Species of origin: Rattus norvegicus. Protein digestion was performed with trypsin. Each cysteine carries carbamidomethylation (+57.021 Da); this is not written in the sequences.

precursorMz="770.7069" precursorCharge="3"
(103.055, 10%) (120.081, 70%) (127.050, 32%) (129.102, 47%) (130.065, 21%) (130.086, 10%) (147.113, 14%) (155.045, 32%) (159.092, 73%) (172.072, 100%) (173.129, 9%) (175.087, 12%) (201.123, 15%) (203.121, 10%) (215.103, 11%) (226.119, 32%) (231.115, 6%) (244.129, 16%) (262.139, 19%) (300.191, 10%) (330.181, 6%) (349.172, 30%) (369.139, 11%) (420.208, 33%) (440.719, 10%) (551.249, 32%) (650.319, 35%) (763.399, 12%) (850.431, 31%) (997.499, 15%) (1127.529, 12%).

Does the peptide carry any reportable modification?
No, none.

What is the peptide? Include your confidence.
GNVDVDKLNGDWFSIVMASDK
Estimated confidence: 0.99
Other contenders: none

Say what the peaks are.
120.081 (Imm-F) | 129.102 (y1-H2O) | 130.086 (y1-NH3) | 147.113 (y1) | 155.045 (b2-NH3) | 159.092 (Imm-W) | 172.072 (b2) | 173.129 (int(SI-CO)) | 175.087 (y3++) | 201.123 (int(SI)) | 203.121 (int(VM-CO)) | 215.103 (int(VD)) | 231.115 (int(VM)) | 244.129 (y2-H2O) | 262.139 (y2) | 300.191 (int(SIV)) | 349.172 (y3) | 369.139 (b4-NH3) | 420.208 (y4) | 551.249 (y5) | 650.319 (y6) | 763.399 (y7) | 850.431 (y8) | 997.499 (y9) | 1127.529 (b11)

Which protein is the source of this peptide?
Alpha-2u globulin (Mup5, Q9JJI2), residues 27 to 47.

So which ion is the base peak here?
m/z: 172.072 | Ion: b2 | Description: the first 2 residues (GN), charge 1+

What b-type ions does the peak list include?
b2 and b11.